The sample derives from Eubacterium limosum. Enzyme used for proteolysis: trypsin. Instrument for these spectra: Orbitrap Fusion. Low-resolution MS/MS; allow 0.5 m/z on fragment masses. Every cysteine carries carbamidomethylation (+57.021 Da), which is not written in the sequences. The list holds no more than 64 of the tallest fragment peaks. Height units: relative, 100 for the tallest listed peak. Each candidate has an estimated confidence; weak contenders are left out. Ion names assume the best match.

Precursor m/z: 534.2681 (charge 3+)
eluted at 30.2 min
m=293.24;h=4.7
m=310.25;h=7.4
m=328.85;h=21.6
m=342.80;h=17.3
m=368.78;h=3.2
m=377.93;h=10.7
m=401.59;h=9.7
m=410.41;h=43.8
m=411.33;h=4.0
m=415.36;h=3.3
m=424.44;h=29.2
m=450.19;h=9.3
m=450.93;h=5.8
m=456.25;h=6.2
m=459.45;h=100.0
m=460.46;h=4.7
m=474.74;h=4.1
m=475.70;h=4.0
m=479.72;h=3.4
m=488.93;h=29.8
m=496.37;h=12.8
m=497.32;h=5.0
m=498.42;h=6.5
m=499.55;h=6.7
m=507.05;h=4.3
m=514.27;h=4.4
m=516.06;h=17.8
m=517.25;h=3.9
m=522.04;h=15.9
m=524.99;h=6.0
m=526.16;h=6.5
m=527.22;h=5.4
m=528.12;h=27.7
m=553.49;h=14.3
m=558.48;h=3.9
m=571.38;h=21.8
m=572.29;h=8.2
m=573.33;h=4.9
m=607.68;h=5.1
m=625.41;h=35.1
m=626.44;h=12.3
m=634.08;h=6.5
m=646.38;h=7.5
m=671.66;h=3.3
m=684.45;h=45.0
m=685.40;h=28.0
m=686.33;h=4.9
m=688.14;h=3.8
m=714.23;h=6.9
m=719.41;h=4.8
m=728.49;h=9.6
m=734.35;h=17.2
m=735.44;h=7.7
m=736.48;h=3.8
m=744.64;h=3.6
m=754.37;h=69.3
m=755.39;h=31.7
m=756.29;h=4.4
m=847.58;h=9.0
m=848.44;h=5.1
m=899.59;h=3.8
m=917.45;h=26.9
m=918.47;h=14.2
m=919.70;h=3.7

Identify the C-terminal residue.
Lysine [K].

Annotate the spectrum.
y2+ 310.25
y3+ 496.37
y4+ 625.41
y5+ 754.37
y5++ 377.93
y6+ 917.45
y6++ 459.45
y7++ 516.06
b4+ 456.25
b5+ 571.38
b6+ 684.45
b6++ 342.80
b7+ 847.58
b7++ 424.44
b8++ 488.93
b9++ 553.49
b10++ 646.38
y2-NH3+ 293.24
y3+ isotope 497.32
b5+ isotope 572.29
y4+ isotope 626.44
y5+ isotope 755.39
b7+ isotope 848.44
y6+ isotope 918.47

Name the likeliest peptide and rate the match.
{"LKDVDIYEEWYK": "99%"}

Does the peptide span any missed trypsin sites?
1, located after K2.

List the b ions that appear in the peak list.
b4, b5, b6, b7, b8, b9 and b10.

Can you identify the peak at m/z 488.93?
It is b8++ at m/z 488.93: the first 8 residues (LKDVDIYE), charge 2+.